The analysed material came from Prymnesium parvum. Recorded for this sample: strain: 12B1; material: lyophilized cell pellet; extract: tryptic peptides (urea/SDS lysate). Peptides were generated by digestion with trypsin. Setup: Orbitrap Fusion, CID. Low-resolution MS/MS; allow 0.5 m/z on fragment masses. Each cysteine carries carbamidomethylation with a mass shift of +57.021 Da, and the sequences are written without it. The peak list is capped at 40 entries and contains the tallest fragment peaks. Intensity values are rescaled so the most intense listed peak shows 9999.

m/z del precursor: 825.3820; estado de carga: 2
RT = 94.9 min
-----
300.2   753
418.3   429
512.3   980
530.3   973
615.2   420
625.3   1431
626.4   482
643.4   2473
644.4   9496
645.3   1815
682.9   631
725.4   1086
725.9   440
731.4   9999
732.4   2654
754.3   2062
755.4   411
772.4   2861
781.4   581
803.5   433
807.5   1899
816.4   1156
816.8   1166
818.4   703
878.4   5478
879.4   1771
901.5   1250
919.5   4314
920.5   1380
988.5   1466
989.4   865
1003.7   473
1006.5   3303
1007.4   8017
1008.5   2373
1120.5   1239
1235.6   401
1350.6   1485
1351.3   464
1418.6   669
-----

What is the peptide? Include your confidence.
SLVDDIEFSPEDAGR (prob. 99%)

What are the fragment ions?
y(7) = 731.4; y(6) = 644.4; y(9) = 1007.4; y(8) = 878.4; b(8) = 919.5; b(9) = 1006.5; b(7) = 772.4; y(7) M+1 = 732.4; b(6) = 643.4; y(9) M+1 = 1008.5; b(7)-H2O = 754.3; y(6) M+1 = 645.3; y(8) M+1 = 879.4; y(12) = 1350.6; b(9)-H2O = 988.5; b(6)-H2O = 625.3; b(8) M+1 = 920.5; b(8)-H2O = 901.5; y(10) = 1120.5; p-H2O^2+ = 816.4; y(13)^2+ = 725.4; b(5)-H2O = 512.3; b(5) = 530.3; b(3) = 300.2; b(13) = 1418.6; y(4) = 418.3; y(11) = 1235.6

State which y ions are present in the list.
y4, y6, y7, y8, y9, y10, y11, y12 and y13.

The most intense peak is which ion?
That peak, m/z 731.4, is y(7): the last 7 residues (SPEDAGR), charge 1+.

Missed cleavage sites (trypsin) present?
Missed sites: 0.

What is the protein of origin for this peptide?
2-isopropylmalate synthase (AB1Y20_001976, A0AB34J9P6), residues 662 to 676.